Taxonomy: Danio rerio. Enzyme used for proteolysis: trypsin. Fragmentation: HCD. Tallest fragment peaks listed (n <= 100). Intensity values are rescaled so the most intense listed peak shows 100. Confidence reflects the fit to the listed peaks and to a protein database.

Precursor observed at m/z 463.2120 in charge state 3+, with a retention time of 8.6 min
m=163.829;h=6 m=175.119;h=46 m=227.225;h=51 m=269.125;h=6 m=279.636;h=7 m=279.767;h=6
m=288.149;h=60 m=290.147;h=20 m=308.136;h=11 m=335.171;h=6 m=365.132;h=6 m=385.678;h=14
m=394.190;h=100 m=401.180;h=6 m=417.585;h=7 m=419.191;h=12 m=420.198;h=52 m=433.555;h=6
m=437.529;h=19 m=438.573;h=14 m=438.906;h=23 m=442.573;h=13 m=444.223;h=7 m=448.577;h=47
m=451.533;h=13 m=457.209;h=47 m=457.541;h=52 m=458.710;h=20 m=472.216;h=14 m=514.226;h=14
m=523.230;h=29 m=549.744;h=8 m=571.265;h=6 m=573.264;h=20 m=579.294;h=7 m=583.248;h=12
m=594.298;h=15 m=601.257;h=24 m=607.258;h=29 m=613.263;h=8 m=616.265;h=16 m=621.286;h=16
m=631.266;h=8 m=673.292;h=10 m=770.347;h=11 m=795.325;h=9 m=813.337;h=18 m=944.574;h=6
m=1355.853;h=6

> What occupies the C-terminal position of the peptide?
R = arginine.

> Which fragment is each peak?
{"175.119": "y(1) +R", "290.147": "y(2) +D", "419.191": "y(3) +E", "288.149": "y(4)^2 +R", "394.190": "y(6)^2 +PD", "458.710": "y(7)^2 +E", "523.230": "y(8)^2 +E", "420.198": "y(10)^3 +GR", "472.216": "b(4)", "601.257": "b(5) +E", "813.337": "b(7) +PD", "549.744": "b(9)^2 +RE", "607.258": "b(10)^2 +D", "401.180": "y(3)-H2O", "279.636": "y(4)-NH3^2", "673.292": "y(5)-NH3", "770.347": "y(6)-NH3", "385.678": "y(6)-NH3^2", "514.226": "y(8)-H2O^2", "583.248": "b(5)-H2O", "795.325": "b(7)-H2O", "444.223": "a(4)", "573.264": "a(5)", "457.209": "precursor-H2O^3", "457.541": "precursor-NH3^3"}

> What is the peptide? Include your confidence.
1. EGREEPDREDR [0.99]